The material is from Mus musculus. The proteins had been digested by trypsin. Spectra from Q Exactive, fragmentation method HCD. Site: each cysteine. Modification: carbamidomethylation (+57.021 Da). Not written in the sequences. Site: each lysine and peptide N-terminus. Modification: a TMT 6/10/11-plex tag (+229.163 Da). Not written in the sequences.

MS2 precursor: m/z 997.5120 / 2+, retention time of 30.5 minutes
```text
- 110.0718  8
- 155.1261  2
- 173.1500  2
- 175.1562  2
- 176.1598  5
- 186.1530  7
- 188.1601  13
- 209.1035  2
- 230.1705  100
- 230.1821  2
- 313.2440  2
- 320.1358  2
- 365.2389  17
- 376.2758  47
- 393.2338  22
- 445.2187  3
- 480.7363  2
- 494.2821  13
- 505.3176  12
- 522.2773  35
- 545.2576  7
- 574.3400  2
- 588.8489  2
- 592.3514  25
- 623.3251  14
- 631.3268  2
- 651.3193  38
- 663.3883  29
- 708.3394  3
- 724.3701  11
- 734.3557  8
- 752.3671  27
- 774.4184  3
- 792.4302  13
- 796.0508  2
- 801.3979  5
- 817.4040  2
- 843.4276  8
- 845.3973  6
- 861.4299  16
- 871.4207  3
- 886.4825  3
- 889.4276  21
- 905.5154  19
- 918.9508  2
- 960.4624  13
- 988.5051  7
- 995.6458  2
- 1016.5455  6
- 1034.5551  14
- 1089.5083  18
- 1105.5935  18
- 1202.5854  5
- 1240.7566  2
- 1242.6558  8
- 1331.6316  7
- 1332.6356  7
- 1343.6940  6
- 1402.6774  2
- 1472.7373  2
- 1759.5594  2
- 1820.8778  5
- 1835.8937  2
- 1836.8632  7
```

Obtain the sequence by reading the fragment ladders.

Neutral precursor mass: 1993.009 Da, from m/z 997.5120 at charge 2+.

y series (read from the C-terminus; start 19.018, water plus a proton):
y1 376.2758: +357.2580 = K(+229.16)
y2 505.3176: +129.0418 = tentatively E
y3 592.3514: +87.0338 = S
y4 663.3883: +71.0369 = A
y5 792.4302: +129.0419 = E
y6 905.5154: +113.0852 = L/I
y7 1034.5551: +129.0397 = E
y8 1105.5935: +71.0384 = A
y9 1242.6558: +137.0623 = H
y10 1343.6940: +101.0382 = T
y11 1472.7373: +129.0433 = E
Delta mass, final y ion to intact peptide (MH+): 521.28 = a gap that could be E + Y, after taking off the terminal +229.16

b series (read from the N-terminus; start 1.007, a proton):
b1 393.2338: +392.2265 = Y with the terminal +229.16
b2 522.2773: +129.0435 = E
b3 651.3193: +129.0420 = E
b4 752.3671: +101.0478 = T
b5 889.4276: +137.0605 = H
b6 960.4624: +71.0348 = A
b7 1089.5083: +129.0459 = E
b8 1202.5854: +113.0771 = L/I
b9 1331.6316: +129.0462 = E
b10 1402.6774: +71.0458 = A
End of the b ladder to MH+ - H2O: 573.33 = a gap that this step does not resolve

These singly charged ions give only part of the sequence: YEETHAELEAS(129.0418 Da)K. L is written for L/I.

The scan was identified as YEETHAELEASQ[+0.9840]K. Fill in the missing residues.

Q[+0.9840] weighs 129.043, for the gap of 129.0418.
Peptide mass: 1993.005 Da (calculated).

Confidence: 99%
Ions assigned:
230.1705: tag ion
376.2758: y1
651.3193: b3
522.2773: b2
663.3883: y4
752.3671: b4
592.3514: y3
393.2338: b1
889.4276: b5
905.5154: y6
1089.5083: b7
1105.5935: y8
365.2389: a1
861.4299: a5
1034.5551: y7
623.3251: a3
960.4624: b6
494.2821: a2
792.4302: y5
505.3176: y2
724.3701: a4
1242.6558: y9
110.0718: imm(H)
734.3557: b4-H2O
1332.6356: b9 13C
988.5051: p-H2O 2+
545.2576: b7 2+
1331.6316: b9
1343.6940: y10
1016.5455: y7-H2O
1202.5854: b8
801.3979: y12 2+
774.4184: y5-H2O
871.4207: b5-H2O
209.1035: HA internal
480.7363: b6 2+
1472.7373: y11
1402.6774: b10
574.3400: y3-H2O